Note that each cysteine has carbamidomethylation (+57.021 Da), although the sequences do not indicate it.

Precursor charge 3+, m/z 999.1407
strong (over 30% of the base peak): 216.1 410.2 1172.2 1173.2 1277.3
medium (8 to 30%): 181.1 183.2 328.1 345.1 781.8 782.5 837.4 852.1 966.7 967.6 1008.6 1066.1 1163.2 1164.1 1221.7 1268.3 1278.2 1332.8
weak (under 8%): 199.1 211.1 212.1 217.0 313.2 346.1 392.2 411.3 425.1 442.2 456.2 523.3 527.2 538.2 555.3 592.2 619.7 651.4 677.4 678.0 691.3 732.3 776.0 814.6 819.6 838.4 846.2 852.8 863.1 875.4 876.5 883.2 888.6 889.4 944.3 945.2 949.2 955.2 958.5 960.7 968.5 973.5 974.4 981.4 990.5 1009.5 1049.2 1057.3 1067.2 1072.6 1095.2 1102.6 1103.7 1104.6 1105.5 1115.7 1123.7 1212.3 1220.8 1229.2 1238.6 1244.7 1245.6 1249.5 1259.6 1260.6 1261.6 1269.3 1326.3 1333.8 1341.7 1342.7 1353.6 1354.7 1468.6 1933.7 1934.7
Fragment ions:
mz,ion
1172.2,y22-H3PO4²⁺ or y21²⁺
216.1,b2
410.2,y4
1277.3,y24-H3PO4²⁺ or y23²⁺
781.8,y22-H3PO4³⁺ or y21³⁺
345.1,b3
966.7,precursor-H3PO4³⁺
852.1,y23³⁺ or y24-H3PO4³⁺
1066.1,y20-H3PO4²⁺
328.1,b3-NH3
837.4,y9
1008.6,y19-H3PO4²⁺
973.5,y10
442.2,b4
199.1,b2-NH3
392.2,y4-H2O
212.1,y2
651.4,y7
411.3,y4+i
555.3,b5
838.4,y9+i
523.3,y5
1341.7,y25-H3PO4²⁺
1244.7,b23-H3PO4²⁺
1326.3,y24²⁺
1123.7,y21-H3PO4²⁺
425.1,b4-NH3
313.2,y3
538.2,b5-NH3
1102.6,y11
677.4,y13²⁺
974.4,y10+i
Possible identities:
  SQEPIPDDQK[Label:13C(6)15N(2)]VS[Phospho]DDDK[Label:13C(6)15N(2)]EK[Label:13C(6)15N(2)]GEGALPTGK[Label:13C(6)15N(2)] (0.99)
Modifications: a heavy SILAC label on K10, phosphorylation on S12, a heavy SILAC label on K16, a heavy SILAC label on K18 and a heavy SILAC label on K27
Elemental formula: C96[13C]24H196N25[15N]8O52P
Calculated monoisotopic mass: 2994.4013 Da
Explained intensity: 51%
Protein: Protein LYRIC (MTDH, Q86UE4)
Species: Homo sapiens
Precursor neutral mass: 2994.400 Da

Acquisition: This sample is of Homo sapiens origin. The experiment used Orbitrap Fusion as its mass spectrometer. Fragment tolerance: 0.5 m/z.